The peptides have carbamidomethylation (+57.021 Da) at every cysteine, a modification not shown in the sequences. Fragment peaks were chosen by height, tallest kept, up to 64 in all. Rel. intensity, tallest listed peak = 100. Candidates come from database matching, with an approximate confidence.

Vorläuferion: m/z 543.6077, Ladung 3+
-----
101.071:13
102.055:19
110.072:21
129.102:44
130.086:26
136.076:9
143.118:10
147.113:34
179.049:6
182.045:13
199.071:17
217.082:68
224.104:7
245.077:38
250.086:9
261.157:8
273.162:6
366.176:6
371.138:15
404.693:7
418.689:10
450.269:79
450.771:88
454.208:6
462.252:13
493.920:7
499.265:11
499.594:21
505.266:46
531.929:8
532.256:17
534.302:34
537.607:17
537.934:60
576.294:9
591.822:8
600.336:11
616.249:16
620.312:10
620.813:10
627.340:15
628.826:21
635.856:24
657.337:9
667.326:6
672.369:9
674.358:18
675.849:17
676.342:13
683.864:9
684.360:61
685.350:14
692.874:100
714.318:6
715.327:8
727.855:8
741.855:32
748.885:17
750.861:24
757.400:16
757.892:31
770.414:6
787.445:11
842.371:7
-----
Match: N[Deamidated]ENARQQLERQNK 0.99
Molecular formula: C64H109N25O25; Monoisotopic mass: 1627.8026 Da; Precursor mass error: -0.8 ppm; Bond coverage: 11 of 12; Protein match: Myosin-9 (MYH9, P35579); Protein positions: 1776-1788; Taxon: Homo sapiens; Neutral mass: 1627.801 Da; Order not fixed by the main ion series: R5-Q6
Identified fragments: {"101.07": "immonium Q", "102.06": "immonium E", "129.10": "y1-H2O", "130.09": "y1-NH3", "147.11": "y1", "217.08": "a2", "245.08": "b2", "261.16": "y2", "273.16": "y4 2+", "462.25": "y11 3+", "505.27": "y12 3+", "537.61": "prec-H2O 3+", "537.93": "prec-NH3 3+", "591.82": "y9-NH3 2+", "600.34": "y9 2+", "620.81": "b10 2+", "627.34": "y10-NH3 2+", "635.86": "y10 2+", "657.34": "y5-NH3", "674.36": "y5", "683.86": "y11-H2O 2+", "684.36": "y11-NH3 2+", "692.87": "y11 2+", "714.32": "b6", "741.86": "b12 2+", "748.89": "y12-NH3 2+", "757.40": "y12 2+", "770.41": "y6-NH3", "787.45": "y6", "842.37": "b7"}

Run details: Taxonomy: Homo sapiens. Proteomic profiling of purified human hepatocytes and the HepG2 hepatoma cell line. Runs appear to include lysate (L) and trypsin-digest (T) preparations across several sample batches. Proteolysis: trypsin. The data were collected using HCD fragmentation.